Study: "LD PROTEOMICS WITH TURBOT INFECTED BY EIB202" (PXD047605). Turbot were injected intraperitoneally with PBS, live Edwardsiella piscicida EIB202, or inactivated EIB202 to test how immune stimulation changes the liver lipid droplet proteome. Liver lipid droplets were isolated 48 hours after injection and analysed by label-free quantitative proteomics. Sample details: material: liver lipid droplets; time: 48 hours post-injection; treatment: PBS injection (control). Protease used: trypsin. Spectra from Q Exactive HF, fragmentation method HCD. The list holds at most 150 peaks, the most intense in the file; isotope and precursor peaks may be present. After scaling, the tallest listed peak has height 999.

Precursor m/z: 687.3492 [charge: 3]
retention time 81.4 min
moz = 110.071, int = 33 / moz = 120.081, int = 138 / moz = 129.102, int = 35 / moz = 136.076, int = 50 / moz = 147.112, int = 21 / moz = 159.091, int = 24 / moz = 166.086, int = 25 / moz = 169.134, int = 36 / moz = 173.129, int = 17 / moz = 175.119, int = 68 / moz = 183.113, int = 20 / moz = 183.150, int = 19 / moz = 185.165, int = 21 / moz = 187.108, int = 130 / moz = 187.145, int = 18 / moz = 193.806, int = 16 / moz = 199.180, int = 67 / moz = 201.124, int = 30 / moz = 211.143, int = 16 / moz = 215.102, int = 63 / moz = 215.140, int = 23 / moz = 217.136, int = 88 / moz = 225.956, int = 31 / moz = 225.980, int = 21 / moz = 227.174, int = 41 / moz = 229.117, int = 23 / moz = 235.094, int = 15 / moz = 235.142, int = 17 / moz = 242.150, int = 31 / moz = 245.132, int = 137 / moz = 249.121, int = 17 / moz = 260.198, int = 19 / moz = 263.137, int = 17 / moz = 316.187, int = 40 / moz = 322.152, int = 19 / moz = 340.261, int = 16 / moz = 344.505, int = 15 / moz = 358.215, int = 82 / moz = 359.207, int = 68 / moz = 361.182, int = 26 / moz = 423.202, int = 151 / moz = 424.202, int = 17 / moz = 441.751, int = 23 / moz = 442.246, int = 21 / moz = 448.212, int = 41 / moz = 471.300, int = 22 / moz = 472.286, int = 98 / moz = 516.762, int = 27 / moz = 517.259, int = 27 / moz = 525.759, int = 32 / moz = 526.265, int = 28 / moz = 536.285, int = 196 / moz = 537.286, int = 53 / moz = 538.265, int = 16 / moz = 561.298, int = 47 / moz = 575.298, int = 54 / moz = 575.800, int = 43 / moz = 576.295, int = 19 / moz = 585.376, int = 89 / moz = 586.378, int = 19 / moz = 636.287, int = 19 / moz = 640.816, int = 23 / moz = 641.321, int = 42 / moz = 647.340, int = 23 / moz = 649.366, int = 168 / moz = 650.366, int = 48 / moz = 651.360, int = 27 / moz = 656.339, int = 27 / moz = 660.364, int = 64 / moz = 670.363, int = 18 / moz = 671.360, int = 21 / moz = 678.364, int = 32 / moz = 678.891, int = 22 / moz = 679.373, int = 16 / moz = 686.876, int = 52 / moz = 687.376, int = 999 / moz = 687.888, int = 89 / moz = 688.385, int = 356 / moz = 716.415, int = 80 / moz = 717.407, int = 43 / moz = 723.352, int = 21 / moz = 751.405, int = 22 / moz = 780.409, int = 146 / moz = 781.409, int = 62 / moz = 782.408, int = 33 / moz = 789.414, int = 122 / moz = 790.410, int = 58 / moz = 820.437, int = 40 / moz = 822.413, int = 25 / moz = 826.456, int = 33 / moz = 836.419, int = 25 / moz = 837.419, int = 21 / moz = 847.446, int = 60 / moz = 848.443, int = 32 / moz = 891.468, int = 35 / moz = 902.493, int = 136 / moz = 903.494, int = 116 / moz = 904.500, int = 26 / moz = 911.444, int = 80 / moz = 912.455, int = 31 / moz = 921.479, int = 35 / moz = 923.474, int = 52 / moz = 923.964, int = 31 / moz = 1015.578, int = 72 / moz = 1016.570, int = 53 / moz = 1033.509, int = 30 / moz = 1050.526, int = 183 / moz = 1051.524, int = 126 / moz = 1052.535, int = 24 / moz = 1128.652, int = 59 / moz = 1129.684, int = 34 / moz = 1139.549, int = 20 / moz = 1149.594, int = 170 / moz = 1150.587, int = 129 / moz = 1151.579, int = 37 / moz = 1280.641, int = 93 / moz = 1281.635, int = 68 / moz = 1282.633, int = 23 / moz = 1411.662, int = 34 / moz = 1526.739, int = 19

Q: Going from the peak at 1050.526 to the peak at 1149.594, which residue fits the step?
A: The separation is 99.068, consistent with valine (V) at residue mass 99.068.

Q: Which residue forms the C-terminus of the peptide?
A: R, arginine.

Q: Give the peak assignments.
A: 175.119 [y1+]; 322.152 [y2+]; 423.202 [y3+]; 536.285 [y4+]; 649.366 [y5+]; 780.409 [y6+]; 911.444 [y7+]; 1139.549 [y9+]; 923.474 [y15++]; 215.102 [b2+]; 820.437 [b7+]; 921.479 [b8+]; 1050.526 [b9+]; 525.759 [b9++]; 1149.594 [b10+]; 575.298 [b10++]; 1280.641 [b11+]; 640.816 [b11++]; 1411.662 [b12+]; 472.286 [y4-CH4SO+]; 316.187 [y5-H2O++]; 716.415 [y6-CH4SO+]; 847.446 [y7-CH4SO+]; 891.468 [y15-CH4SO++]; 1033.509 [b9-NH3+]; 516.762 [b9-H2O++]; 187.108 [a2+]; 187.145 [int LT-CO]; 199.180 [int LL-CO]; 201.124 [int EV-CO]; 215.140 [int LT]; 227.174 [int LL]; 229.117 [int EV]; 242.150 [int IQ]; 110.071 [H immonium]; 424.202 [y3+ isotope]; 517.259 [b9-H2O++ isotope]; 526.265 [b9++ isotope]; 537.286 [y4+ isotope]; 575.800 [b10++ isotope]; 650.366 [y5+ isotope]; 781.409 [y6+ isotope]; 782.408 [y6+ 2nd isotope]; 848.443 [y7-CH4SO+ isotope]; 1051.524 [b9+ isotope]; 1052.535 [b9+ 2nd isotope]; 1281.635 [b11+ isotope]; 1282.633 [b11+ 2nd isotope]

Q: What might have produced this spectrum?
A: DVIQNHLTEVMMLLTM(ox)R - 99%
Probably co-isolated: LMLLLEVISGER (2+), giving 245.132 [b2+]; 358.215 [b3+]; 361.182 [y3+]; 448.212 [y4+]; 471.300 [b4+]; 561.298 [y5+]; 660.364 [y6+]; 789.414 [y7+]; 902.493 [y8+]; 1015.578 [y9+]